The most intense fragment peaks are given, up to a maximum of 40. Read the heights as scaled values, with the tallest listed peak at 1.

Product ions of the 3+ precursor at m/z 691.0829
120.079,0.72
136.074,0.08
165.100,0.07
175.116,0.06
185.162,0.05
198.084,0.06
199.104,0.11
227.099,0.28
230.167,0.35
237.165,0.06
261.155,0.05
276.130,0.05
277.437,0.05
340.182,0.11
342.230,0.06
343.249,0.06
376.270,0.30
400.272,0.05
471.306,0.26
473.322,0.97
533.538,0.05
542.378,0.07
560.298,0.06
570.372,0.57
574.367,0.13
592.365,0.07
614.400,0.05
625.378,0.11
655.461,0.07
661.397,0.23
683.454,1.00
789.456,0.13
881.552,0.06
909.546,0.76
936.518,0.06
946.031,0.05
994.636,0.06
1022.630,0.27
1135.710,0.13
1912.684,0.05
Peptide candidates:
#1 (+229.16)-LQVLPELLFQSTPK(+229.16) (99%)
Modifications: a TMT 6/10/11-plex tag on the N-terminus and a TMT 6/10/11-plex tag on K14
Chemical formula: C92[13C]8H165N19[15N]2O25
Theoretical neutral mass: 2070.2495 Da
Explained intensity: 88%
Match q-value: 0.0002
Observed mass: 2070.227 Da
Fragment annotation:
120.08,immonium F
199.10,int(TP)
227.10,int(PE)
230.17,tag ion
237.17,y2²⁺
261.16,int(LF)
276.13,int(FQ)
340.18,int(LPE)
343.25,b1
376.27,y1
471.31,b2
473.32,y2
542.38,a3
570.37,b3
574.37,y3
655.46,a4
661.40,y4
683.45,b4
789.46,y5
881.55,a6
909.55,b6
936.52,y6
994.64,a7
1022.63,b7
1135.71,b8

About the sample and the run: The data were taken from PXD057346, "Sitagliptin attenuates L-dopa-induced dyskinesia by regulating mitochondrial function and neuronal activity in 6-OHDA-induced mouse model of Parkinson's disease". The sample analysed here came from Mus musculus. Recorded for this sample: run type: fraction series; material: striatum; mixed conditions: vehicle + L-dopa and sitagliptin + L-dopa; fraction: fraction 09. The peptides result from digestion with trypsin. MS/MS on Orbitrap Exploris 240, fragmentation by HCD.